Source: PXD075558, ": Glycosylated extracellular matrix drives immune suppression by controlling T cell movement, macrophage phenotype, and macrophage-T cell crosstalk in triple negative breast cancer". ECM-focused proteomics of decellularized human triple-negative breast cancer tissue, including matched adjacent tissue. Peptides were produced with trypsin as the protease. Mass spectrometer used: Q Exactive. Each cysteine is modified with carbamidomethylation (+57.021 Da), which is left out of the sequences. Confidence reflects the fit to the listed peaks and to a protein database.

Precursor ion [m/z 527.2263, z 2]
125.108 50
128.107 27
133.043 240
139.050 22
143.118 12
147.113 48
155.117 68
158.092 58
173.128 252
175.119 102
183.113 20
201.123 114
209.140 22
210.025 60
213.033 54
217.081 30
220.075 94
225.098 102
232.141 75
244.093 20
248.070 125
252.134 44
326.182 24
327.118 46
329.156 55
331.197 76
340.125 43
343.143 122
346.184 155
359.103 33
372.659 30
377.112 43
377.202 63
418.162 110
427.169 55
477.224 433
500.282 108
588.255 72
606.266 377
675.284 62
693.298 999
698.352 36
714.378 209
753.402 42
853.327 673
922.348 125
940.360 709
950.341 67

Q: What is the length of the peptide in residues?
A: Residues: 9.

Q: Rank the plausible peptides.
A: LSCSEMNGR [99%]

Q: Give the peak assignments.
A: 175.119: y1; 232.141: y2; 346.184: y3; 477.224: y4; 606.266: y5; 693.298: y6; 853.327: y7; 427.169: y7^2; 940.360: y8; 201.123: b2; 158.092: y1-NH3; 329.156: y3-NH3; 588.255: y5-H2O; 675.284: y6-H2O; 418.162: y7-H2O^2; 922.348: y8-H2O; 183.113: b2-H2O; 343.143: b3-H2O; 173.128: a2; 217.081: internal-SE; 220.075: internal-SC-CO; 248.070: internal-SC; 359.103: internal-CSE-H2O; 377.112: internal-CSE; 133.043: imm(C(cam))